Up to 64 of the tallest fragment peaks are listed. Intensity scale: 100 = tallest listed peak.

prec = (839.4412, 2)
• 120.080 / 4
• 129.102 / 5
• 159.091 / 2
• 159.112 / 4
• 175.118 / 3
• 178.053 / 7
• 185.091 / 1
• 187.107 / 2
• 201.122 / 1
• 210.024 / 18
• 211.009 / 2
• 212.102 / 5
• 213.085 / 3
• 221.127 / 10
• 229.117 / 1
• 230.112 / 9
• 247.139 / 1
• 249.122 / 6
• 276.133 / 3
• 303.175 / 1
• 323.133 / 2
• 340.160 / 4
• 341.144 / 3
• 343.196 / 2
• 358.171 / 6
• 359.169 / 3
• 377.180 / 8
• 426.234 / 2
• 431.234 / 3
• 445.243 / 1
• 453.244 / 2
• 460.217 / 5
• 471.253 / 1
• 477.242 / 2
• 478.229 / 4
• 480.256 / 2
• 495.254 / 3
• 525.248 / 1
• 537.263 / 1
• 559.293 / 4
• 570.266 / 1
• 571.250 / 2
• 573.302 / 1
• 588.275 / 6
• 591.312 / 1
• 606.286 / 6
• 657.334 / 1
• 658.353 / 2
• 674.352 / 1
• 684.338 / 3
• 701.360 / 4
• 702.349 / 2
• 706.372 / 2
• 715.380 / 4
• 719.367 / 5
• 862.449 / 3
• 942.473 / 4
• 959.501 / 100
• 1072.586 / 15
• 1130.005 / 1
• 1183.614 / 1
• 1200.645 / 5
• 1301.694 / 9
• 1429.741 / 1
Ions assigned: y1 +R 175.118; y2 +Q 303.175; y3 +Q 431.234; y4 +Q 559.293; y5 +V 658.353; y6 +G 715.380; y7 +F 862.449; y8 +P 959.501; y8++ 480.256; y9 +I 1072.586; y10 +Q 1200.645; y11 +T 1301.694; y12 +Q 1429.741; b2 +TF 249.122; b3 +Q 377.180; b4 +T 478.229; b5 +Q 606.286; b6 +I 719.367; y8-NH3 942.473; y10-NH3 1183.614; y12-H2O++ 706.372; b3-H2O 359.169; b4-H2O 460.217; b5-H2O 588.275; b6-H2O 701.360; b6-NH3 702.349; a2 221.127; int. QT-H2O 212.102; int. QT 230.112; int. FQ 276.133; int. QTQ-H2O 340.160; int. TQI 343.196; int. QTQ 358.171; int. QTQI 471.253; int. PFGVQQ 657.334; F immonium 120.080
Proposed peptides:
- TFQTQIPFGVQQQR (prob. 99%)
Elemental formula: C75H116N22O22
Precursor error: +2.6 ppm
Backbone bonds with an ion: 12 of 13

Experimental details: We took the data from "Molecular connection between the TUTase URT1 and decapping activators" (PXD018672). This sample is of Arabidopsis thaliana origin. Protease used: trypsin.